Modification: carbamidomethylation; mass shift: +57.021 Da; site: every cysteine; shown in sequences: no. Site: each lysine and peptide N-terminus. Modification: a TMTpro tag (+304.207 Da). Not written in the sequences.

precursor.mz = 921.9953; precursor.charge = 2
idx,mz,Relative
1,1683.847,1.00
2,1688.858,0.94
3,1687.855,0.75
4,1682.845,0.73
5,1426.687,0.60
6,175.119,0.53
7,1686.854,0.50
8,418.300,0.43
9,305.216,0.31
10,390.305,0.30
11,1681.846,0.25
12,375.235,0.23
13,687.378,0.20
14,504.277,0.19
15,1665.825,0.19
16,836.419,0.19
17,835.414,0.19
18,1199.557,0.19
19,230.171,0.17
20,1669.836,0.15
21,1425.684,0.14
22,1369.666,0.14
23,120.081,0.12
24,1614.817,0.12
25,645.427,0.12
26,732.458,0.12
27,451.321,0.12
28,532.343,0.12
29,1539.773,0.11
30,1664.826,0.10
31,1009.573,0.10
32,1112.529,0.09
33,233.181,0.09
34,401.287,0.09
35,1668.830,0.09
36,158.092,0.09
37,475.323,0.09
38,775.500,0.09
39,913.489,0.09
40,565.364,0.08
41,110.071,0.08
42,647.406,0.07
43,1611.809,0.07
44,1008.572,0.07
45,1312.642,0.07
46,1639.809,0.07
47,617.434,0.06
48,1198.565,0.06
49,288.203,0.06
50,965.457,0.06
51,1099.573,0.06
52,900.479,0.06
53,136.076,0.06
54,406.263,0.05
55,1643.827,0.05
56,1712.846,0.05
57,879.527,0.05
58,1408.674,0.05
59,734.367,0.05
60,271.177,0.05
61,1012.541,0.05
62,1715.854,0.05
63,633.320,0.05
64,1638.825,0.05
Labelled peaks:
- Imm-F, 120.081
- y1-17, 158.092
- y1, 175.119
- y2-17, 271.177
- y2, 288.203
- tag ion, 305.216
- y3, 375.235
- a1, 390.305
- b1, 418.300
- b2, 475.323
- y4, 504.277
- b3, 532.343
- a4, 617.434
- y5, 633.320
- b4, 645.427
- b5, 732.458
- y6, 734.367
- y7, 835.414
- y7 M+1, 836.419
- b6, 879.527
- prec-17^2, 913.489
- b7, 1008.572
- y10, 1198.565
- y13-17, 1408.674
- y13, 1425.684
Candidate peptides:
  IGGLSFETTEESLR (very high)
PTMs: only the fixed ones
Molecular formula: C74[13C]7H132N18[15N]2O28
Error: +3.5 ppm
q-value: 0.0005
Protein match: Heterogeneous nuclear ribonucleoproteins A2/B1 (HNRNPA2B1, P22626)
Location: 25-38
Observed mass: 1841.976 Da

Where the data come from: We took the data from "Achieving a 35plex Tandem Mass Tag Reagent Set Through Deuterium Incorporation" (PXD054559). Material from Homo sapiens was analysed. Conditions of this sample: material: cells. Digestion was done with trypsin. Frag. method: HCD.